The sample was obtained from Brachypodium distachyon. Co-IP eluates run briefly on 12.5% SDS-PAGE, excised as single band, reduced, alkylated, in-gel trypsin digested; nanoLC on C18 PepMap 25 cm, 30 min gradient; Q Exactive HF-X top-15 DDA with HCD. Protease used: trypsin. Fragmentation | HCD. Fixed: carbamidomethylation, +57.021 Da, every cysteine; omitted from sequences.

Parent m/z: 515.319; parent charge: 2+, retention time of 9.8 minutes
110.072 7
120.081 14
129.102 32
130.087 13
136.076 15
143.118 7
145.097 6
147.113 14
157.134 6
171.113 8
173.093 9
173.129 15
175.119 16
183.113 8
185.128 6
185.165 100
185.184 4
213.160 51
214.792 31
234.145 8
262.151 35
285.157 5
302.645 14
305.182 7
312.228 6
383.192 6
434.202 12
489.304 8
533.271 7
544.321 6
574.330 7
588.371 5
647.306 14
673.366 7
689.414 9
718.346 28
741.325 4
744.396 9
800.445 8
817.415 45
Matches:
  IVQTVALASK (0.99)
Mods: none; Chemical formula: C46H84N12O14; Calculated mass: 1028.6230 Da; Share of listed intensity explained: 42%; Bonds covered: 7 of 9; Protein's organism: Brachypodium distachyon; Observed mass: 1028.623 Da; Residues whose order the peaks leave open: I1-V2, A6-L7
Identified fragments: a2 185.165 | b2 213.160 | y1-H2O 129.102 | y1 147.113 | y1-NH3 130.087 | y7 689.414 | y8-NH3 800.445 | y5 489.304 | y2 234.145 | y3 305.182 | y6 588.371